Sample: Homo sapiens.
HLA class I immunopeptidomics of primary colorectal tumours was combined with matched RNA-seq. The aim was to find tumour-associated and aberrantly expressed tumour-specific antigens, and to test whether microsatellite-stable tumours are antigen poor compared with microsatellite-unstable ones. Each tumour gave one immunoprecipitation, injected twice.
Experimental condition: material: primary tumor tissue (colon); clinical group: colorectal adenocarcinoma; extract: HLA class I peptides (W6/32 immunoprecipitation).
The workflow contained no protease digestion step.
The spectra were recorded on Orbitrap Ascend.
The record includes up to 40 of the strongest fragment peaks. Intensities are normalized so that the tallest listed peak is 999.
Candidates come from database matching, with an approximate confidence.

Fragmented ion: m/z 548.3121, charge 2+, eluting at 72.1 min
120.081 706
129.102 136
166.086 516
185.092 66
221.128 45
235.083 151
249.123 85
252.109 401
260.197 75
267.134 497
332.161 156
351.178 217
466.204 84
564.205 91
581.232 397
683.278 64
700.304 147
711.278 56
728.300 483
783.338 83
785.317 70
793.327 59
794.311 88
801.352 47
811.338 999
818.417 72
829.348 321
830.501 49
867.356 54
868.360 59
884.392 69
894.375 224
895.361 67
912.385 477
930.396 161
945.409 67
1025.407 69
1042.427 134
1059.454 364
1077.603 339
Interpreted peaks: 260.197 is y2, 818.417 is b8-H2O, 830.501 is y8
Peptide candidates: {"QHDAASLLKL": "60%", "anything else": "40%"}
Precursor neutral mass: 1094.610 Da
Apparently also in the isolation window: NHVDDFTTF [z=2] - 166.086 is y1, 252.109 is b2, 267.134 is y2, 351.178 is b3, 466.204 is b4, 581.232 is b5, 728.300 is b6, 829.348 is b7, 930.396 is b8